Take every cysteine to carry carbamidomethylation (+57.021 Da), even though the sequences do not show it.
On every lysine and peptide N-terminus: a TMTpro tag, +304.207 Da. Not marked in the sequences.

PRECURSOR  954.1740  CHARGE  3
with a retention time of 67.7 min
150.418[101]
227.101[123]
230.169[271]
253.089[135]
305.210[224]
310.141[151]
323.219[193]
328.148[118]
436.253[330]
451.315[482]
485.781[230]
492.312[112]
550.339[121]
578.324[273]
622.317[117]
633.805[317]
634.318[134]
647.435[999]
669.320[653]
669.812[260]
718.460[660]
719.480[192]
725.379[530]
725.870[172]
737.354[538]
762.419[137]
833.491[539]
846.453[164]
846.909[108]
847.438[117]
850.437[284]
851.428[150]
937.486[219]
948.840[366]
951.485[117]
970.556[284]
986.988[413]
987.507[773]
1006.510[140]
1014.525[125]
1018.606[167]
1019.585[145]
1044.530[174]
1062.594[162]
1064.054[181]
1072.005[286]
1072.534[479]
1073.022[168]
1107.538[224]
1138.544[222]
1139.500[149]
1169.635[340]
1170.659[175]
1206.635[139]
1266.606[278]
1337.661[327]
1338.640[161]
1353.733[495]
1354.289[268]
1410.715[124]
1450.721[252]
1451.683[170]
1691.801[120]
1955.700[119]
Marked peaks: 451.315 [y1+], 647.435 [y3+], 718.460 [y4+], 833.491 [y5+], 970.556 [y6+], 485.781 [y6++], 1169.635 [y8+], 1062.594 [y17++], 436.253 [b1+], 622.317 [b2+], 737.354 [b3+], 850.437 [b4+], 937.486 [b5+], 1138.544 [b7+], 1266.606 [b8+], 1337.661 [b9+], 1450.721 [b10+], 1014.525 [b15++], 1072.005 [b16++], 1107.538 [b17++], 1006.510 [b6-H2O+], 305.210 [whole tag]
Likeliest peptide: MWDLSSNQAIQIAQHDAPVK
How sure: confident, 99%
PTMs: only the fixed ones
Elemental formula: C114[13C]14H204N30[15N]4O37S
Precursor mass error: -6.9 ppm
Explained intensity: 43%
Cleavages seen: 15 of 19
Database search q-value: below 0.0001
Stretches of unproven order: S6-N7, Q11-I12, A13-Q14, P18-V19

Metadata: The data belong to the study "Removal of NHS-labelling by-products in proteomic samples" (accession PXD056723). Organisms in this study: Homo sapiens and Bos taurus. Recorded for this sample: strain: Expi293; material: cell line tryptic peptides; treatment: Tris quench. Protease for the digest: trypsin. Spectra from Orbitrap Ascend, fragmentation method HCD.